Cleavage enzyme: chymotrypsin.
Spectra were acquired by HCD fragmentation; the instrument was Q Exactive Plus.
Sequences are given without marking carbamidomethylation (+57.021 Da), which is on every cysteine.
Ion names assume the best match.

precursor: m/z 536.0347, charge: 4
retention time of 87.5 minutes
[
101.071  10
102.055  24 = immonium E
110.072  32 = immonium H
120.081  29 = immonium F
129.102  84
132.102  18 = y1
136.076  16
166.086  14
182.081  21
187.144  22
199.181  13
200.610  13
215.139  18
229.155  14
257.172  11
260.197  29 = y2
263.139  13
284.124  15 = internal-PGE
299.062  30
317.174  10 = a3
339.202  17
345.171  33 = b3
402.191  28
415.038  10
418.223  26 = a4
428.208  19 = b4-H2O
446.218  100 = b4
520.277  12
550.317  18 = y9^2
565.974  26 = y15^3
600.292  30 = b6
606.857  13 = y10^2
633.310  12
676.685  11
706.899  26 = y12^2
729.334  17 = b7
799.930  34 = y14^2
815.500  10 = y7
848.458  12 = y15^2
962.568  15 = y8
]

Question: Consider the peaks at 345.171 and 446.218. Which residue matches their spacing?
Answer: The gap equals 101.047 and corresponds to threonine (T), which has a residue mass of 101.048.

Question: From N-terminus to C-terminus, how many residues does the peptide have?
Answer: 19 residues in total.

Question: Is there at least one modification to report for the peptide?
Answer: The answer is no.

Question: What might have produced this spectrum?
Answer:
1) RGMTPGEAEIHFLENAKKL [almost certain, 99%]

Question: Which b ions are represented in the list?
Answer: b3, b4, b6 and b7.